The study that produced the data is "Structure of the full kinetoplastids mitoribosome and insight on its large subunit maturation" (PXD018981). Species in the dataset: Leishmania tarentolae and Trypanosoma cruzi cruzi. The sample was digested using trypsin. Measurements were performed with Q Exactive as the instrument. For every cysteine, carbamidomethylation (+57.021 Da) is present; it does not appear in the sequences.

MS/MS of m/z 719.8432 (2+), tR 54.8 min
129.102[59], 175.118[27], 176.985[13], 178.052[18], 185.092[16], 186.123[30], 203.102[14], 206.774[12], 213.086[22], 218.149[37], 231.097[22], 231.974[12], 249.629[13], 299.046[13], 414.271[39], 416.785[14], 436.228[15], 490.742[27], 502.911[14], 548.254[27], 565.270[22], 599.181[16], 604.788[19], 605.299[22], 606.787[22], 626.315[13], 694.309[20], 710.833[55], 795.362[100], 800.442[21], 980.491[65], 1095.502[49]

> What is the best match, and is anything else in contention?
ETLDGKTEEFNR (prob. 99%)

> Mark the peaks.
y(1) 175.118
y(3) 436.228
y(4) 565.270
y(5) 694.309
y(6) 795.362
y(8)^2 490.742
y(9) 1095.502
y(9)^2 548.254
y(10)^2 604.788
b(2) 231.097
b(2)-18 213.086
b(6)-18 626.315
a(2) 203.102
precursor-18^2 710.833
internal GK 186.123

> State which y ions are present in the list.
y1, y3, y4, y5, y6, y8, y9 and y10.